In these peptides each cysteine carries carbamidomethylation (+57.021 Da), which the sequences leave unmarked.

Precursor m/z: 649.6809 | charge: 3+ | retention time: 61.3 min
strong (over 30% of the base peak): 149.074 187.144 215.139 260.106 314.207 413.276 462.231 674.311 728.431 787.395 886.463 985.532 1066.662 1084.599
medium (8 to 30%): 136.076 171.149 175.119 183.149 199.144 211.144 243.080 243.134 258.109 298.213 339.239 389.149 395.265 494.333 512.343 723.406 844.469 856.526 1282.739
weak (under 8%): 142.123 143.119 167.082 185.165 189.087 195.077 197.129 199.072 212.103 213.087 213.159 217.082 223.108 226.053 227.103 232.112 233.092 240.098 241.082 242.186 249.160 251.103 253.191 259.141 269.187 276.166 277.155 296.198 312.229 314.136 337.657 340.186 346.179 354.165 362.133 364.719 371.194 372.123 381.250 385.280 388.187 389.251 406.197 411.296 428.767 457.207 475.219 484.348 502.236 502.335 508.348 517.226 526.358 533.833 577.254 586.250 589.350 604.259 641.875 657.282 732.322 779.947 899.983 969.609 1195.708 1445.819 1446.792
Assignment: MQELYSEPIKPELITR
Confidence in the match: 0.99
Alternative assignments: none close
PTMs: none | Calculated mass: 1946.0183 Da | Precursor error: +1.3 ppm | Intensity explained: 29% | Bond coverage: 13 of 15 | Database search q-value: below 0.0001 | Measured neutral mass: 1946.021 Da
Peak labels:
175.12: y1
276.17: y2
389.25: y3
502.34: y4
728.43: y6
364.72: y6(2+)
856.53: y7
428.77: y7(2+)
969.61: y8
1066.66: y9
533.83: y9(2+)
1195.71: y10
1282.74: y11
641.88: y11(2+)
723.41: y12(2+)
779.95: y13(2+)
844.47: y14(2+)
260.11: b2
389.15: b3
502.24: b4
259.14: y2-NH3
589.35: y10-H2O(2+)
899.98: y15-NH3(2+)
243.08: b2-NH3
372.12: b3-NH3
232.11: a2
314.14: internal SEP
339.24: internal PIK
340.19: internal EPI
371.19: internal QEL
388.19: internal ELY-H2O
406.20: internal ELY
136.08: immonium Y

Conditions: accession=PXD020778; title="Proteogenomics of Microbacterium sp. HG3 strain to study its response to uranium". Sample organism: Microbacterium sp. Sample details: strain: HG3. Proteins were digested with trypsin. The instrument used was Q Exactive HF.